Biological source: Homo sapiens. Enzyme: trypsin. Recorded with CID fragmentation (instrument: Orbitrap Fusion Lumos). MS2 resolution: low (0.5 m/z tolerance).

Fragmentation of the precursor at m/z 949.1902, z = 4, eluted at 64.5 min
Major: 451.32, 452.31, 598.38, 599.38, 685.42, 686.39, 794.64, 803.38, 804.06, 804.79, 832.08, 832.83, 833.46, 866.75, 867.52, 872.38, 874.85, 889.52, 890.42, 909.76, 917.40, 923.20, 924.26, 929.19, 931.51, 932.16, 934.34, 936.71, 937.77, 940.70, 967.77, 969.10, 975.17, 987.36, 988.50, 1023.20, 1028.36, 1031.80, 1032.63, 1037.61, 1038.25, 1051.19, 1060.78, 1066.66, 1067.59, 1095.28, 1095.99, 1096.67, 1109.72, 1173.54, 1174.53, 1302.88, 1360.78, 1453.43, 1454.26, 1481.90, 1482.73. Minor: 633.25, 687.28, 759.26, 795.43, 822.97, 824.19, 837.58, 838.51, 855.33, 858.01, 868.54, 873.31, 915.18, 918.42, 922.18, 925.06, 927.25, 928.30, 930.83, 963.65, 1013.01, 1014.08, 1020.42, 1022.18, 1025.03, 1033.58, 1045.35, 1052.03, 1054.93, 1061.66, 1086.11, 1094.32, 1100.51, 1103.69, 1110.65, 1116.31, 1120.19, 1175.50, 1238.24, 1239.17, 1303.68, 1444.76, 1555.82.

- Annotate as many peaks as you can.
  451.32 (y1); 452.31 (y1 isotope); 598.38 (y2); 599.38 (y2 isotope); 685.42 (y3); 686.39 (y3 isotope); 759.26 (b6); 803.38 (b11²⁺); 832.08 (b12²⁺); 855.33 (b7-NH3); 872.38 (b7); 873.31 (b7 isotope); 889.52 (y5); 924.26 (b14²⁺); 936.71 (y21³⁺); 987.36 (b8); 1031.80 (b16²⁺); 1060.78 (b17²⁺); 1066.66 (y17²⁺); 1095.28 (y18²⁺); 1173.54 (b19²⁺ or b10); 1238.24 (b20²⁺); 1481.90 (b25²⁺)

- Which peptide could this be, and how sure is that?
  QEEEQDLDGEK[+304.2071]GPSSEGPEEEDGEGFSFK[+304.2071]
Conf.: almost certain
Runners-up: none close

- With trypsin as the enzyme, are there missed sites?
  1 skipped, after K11.

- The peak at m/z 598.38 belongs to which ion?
  m/z 598.38 is due to y2, that is, the last 2 residues (FK), charge 1+.